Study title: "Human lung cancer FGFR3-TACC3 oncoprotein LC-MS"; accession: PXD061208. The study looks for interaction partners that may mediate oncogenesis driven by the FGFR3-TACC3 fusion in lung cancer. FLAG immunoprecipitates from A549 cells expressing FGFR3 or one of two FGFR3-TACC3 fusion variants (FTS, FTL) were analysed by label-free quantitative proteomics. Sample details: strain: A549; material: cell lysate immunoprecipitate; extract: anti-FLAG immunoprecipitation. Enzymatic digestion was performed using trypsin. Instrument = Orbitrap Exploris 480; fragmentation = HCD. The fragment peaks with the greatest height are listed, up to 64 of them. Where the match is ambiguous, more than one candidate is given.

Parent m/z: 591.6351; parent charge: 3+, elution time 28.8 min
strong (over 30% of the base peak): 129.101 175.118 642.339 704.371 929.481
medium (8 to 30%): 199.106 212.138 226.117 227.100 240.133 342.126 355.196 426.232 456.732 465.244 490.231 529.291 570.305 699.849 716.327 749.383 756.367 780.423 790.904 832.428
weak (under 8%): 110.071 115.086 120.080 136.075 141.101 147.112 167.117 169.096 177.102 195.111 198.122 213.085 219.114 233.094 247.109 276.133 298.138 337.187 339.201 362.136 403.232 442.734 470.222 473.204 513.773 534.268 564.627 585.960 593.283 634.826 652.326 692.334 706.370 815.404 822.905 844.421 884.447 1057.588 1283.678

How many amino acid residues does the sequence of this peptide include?
Its length is 15 residues.

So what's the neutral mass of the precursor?
Neutral mass = 3 × (m/z − 1.00728) = 1771.883 Da.

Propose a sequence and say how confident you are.
KM[+15.9949]VDPEKPQLGMIDR
Estimated confidence: firm, 99%
Not ruled out: n/a

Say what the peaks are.
| m/z | ion |
|---|---|
| 175.118 | y1 |
| 403.232 | y3 |
| 534.268 | y4 |
| 704.371 | y6 |
| 832.428 | y7 |
| 929.481 | y8 |
| 465.244 | y8(2+) |
| 1057.588 | y9 |
| 529.291 | y9(2+) |
| 1283.678 | y11 |
| 642.339 | y11(2+) |
| 699.849 | y12(2+) |
| 749.383 | y13(2+) |
| 822.905 | y14(2+) |
| 276.133 | b2 |
| 490.231 | b4 |
| 716.327 | b6 |
| 844.421 | b7 |
| 815.404 | y7-NH3 |
| 456.732 | y8-NH3(2+) |
| 790.904 | y14-CH4SO(2+) |
| 212.138 | b2-CH4SO |
| 426.232 | b4-CH4SO |
| 473.204 | b4-NH3 |
| 652.326 | b6-CH4SO |
| 780.423 | b7-CH4SO |
| 570.305 | parent-CH4SO(3+) |
| 585.960 | parent-NH3(3+) |
| 198.122 | int. PQ-CO |
| 199.106 | int. PE-CO |
| 213.085 | int. DP |
| 219.114 | int. M[+15.9949]V-CO |
| 226.117 | int. PQ |
| 227.100 | int. PE |
| 247.109 | int. M[+15.9949]V |
| 337.187 | int. PEK-H2O |
| 339.201 | int. PQL |
| 342.126 | int. DPE |
| 355.196 | int. PEK |
| 362.136 | int. M[+15.9949]VD |
| 470.222 | int. DPEK |